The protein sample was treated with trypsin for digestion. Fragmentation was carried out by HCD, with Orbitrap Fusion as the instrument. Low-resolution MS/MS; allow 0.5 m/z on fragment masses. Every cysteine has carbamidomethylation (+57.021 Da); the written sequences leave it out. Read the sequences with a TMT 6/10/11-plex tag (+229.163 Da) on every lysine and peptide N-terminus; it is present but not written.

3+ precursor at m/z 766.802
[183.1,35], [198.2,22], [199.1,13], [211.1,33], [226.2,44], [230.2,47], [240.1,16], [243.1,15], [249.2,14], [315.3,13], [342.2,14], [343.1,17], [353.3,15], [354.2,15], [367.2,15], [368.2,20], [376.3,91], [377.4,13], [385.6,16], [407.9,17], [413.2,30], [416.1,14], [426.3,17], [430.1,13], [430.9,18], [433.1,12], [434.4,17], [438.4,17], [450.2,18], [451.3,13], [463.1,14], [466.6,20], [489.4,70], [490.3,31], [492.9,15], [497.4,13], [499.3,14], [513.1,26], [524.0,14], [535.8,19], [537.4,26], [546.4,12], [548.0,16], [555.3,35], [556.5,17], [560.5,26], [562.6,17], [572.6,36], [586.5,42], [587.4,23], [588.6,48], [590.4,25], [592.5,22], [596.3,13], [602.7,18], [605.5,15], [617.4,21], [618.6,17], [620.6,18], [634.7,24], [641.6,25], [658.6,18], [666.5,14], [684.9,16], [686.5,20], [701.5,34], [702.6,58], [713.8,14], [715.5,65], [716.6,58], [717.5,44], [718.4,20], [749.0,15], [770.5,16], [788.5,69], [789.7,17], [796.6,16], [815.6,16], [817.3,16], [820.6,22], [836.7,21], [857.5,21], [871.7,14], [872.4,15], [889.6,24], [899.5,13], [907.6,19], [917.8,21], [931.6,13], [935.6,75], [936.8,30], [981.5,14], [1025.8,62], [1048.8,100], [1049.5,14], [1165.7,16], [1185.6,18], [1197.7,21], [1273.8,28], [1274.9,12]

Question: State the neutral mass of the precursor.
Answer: That works out to 2297.384 Da: (m/z − 1.00728) × 3.

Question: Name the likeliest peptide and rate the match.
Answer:
  QTLESFIPQPLINVIK: 99%

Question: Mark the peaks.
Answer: 376.3 y1, 377.4 y1 iso1, 489.4 y2, 490.3 y2 iso1, 572.6 b3, 588.6 y3, 701.5 b4, 702.6 y4, 770.5 b5-H2O, 788.5 b5, 789.7 b5 iso1, 815.6 y5, 935.6 b6, 936.8 b6 iso1, 1025.8 y7, 1048.8 b7, 1273.8 b9, 1274.9 b9 iso1

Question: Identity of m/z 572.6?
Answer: The identity of the m/z 572.6 peak is b3: the first 3 residues (QTL), charge 1+.

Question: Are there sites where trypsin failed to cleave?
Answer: No site was missed.